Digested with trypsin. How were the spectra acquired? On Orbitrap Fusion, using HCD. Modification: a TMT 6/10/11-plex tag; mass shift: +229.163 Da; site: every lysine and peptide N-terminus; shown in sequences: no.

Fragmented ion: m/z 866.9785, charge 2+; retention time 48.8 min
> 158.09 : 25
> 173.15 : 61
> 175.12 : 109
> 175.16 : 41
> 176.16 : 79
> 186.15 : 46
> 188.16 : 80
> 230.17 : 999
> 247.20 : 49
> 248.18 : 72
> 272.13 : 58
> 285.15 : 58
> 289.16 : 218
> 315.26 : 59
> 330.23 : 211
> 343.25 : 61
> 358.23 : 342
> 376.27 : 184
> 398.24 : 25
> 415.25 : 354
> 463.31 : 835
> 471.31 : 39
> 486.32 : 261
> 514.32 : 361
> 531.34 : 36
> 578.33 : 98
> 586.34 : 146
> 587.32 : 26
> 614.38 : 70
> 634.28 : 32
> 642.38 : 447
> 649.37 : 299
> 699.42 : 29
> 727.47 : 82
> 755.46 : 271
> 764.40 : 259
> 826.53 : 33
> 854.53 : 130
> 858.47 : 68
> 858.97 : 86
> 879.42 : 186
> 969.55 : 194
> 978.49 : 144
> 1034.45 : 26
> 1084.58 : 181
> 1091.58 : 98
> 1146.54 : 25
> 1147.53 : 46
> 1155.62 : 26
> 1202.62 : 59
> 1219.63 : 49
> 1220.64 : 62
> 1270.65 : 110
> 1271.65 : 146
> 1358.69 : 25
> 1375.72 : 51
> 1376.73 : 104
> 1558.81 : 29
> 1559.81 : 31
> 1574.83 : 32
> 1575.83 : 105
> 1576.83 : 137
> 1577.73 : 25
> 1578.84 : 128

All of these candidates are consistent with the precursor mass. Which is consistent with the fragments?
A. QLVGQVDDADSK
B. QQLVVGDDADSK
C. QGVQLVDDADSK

Option C, QGVQLVDDADSK.

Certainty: confident, 99%
Matched peaks:
whole tag: 230.17
int. GVQ: 285.15
a1: 330.23
b1: 358.23
y1: 376.27
int. GVQL: 398.24
b2: 415.25
y2: 463.31
a3: 486.32
b3: 514.32
y3: 578.33
a4: 614.38
b4: 642.38
y4: 649.37
a5: 727.47
b5: 755.46
y5: 764.40
a6: 826.53
b6: 854.53
prec-NH3^2+: 858.47
prec-NH3^2+ M+1: 858.97
y6: 879.42
b7: 969.55
y7: 978.49
b8: 1084.58
y8: 1091.58
b9: 1155.62
y9-NH3: 1202.62
y9: 1219.63
y9 M+1: 1220.64
b10: 1270.65
b10 M+1: 1271.65
y11-NH3: 1358.69
y11: 1375.72
Probable co-eluting peptide: LQDIGVENTEDNR (2+, m/z 866.44): y1 175.12, y2 289.16, b2 471.31, b3 586.34, y5 634.28, b4 699.42, y10 1146.54